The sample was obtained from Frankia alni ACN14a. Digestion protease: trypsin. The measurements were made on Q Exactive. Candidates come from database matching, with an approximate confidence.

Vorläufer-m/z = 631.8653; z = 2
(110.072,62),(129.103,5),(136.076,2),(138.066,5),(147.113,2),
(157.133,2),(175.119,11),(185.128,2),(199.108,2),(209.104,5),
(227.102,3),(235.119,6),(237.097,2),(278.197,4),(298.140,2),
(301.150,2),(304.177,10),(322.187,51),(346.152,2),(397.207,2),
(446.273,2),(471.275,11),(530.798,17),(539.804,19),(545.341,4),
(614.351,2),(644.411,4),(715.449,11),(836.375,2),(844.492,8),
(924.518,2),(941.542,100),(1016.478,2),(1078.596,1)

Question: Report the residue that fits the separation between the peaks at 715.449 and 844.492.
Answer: Here the gap is 129.043, a match for glutamate (E) with its residue mass of 129.043.

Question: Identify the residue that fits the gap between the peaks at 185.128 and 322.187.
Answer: They sit 137.059 apart, and that matches histidine (H) (residue mass 137.059).

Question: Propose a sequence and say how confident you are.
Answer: LAHPEAVVTAVR
Est. probability: 99%
Not ruled out: -

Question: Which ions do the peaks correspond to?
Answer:
175.119 y1
446.273 y4
545.341 y5
644.411 y6
715.449 y7
844.492 y8
941.542 y9
471.275 y9^2+
1078.596 y10
539.804 y10^2+
185.128 b2
322.187 b3
924.518 y9-NH3
530.798 y10-H2O^2+
304.177 b3-H2O
157.133 a2
199.108 int PE-CO
209.104 int AH
227.102 int PE
235.119 int HP
298.140 int PEA
397.207 int PEAV
110.072 immonium H

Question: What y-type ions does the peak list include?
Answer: y1, y4, y5, y6, y7, y8, y9 and y10.